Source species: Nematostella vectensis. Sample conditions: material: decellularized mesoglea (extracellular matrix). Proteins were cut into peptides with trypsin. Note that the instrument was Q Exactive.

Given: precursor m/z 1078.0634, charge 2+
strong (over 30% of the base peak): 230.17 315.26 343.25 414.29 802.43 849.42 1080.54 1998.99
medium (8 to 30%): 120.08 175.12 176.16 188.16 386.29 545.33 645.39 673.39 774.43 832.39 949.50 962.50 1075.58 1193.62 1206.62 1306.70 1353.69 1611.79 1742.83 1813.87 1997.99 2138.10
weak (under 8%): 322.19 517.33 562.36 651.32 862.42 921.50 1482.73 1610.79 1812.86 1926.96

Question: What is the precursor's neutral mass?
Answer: 2154.112 Da, the result of (m/z minus 1.00728) times 2.

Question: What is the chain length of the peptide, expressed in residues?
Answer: Peptide length = 17 residues.

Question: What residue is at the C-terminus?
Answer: Arginine, i.e. R.

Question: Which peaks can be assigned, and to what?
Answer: 175.12 y1 +R, 322.19 y2 +F, 651.32 y6, 849.42 y8 +PT, 962.50 y9 +L, 1075.58 y10 +L, 1206.62 y11 +M, 1353.69 y12 +F, 1482.73 y13 +E, 1610.79 y14 +Q, 1812.86 y16 +AM, 343.25 b1 +(tmt)-L, 414.29 b2 +A, 545.33 b3 +M, 673.39 b4 +Q, 802.43 b5 +E, 949.50 b6 +F, 1080.54 b7 +M, 1193.62 b8 +L, 1306.70 b9 +L, 832.39 y8-NH3, 862.42 y15-H2O 2+, 315.26 a1, 386.29 a2, 517.33 a3, 645.39 a4, 774.43 a5, 921.50 a6, 120.08 imm F, 230.17 whole tag

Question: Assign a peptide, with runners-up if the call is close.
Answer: {"(tmt)-LAMQEFMLLPTGASNFR": 0.99}

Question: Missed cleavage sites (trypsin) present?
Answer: Missed cleavages: none.